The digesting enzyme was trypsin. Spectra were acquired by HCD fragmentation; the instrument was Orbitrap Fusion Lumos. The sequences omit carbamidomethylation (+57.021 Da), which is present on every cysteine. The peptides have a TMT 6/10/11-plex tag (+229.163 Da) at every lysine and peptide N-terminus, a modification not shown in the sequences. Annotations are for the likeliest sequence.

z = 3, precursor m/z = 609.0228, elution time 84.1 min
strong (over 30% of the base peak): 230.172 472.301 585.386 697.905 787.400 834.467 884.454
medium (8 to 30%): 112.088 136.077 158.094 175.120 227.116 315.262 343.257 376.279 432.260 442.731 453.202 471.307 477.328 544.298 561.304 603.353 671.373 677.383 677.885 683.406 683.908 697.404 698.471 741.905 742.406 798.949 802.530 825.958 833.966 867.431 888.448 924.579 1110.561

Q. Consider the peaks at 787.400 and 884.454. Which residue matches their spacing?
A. Gap of 97.054 observed, consistent with residue mass 97.053 for proline (P).

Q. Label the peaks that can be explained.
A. 112.088 -> Imm-R-NH3, 158.094 -> y1-NH3, 175.120 -> y1, 230.172 -> cleaved tag, 315.262 -> a1, 343.257 -> b1, 432.260 -> y4, 442.731 -> y8²⁺, 453.202 -> internal-PPEE, 471.307 -> b6²⁺, 472.301 -> b2, 561.304 -> y5, 585.386 -> b3, 603.353 -> precursor-NH3³⁺, 677.383 -> y12²⁺, 697.404 -> b10²⁺, 697.905 -> b10²⁺ M+1, 698.471 -> b4, 741.905 -> y13²⁺, 787.400 -> y7, 867.431 -> y8-NH3, 884.454 -> y8, 924.579 -> b6-NH3, 1110.561 -> y10-NH3

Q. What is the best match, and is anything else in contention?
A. LEIISRPPEEISGR, confident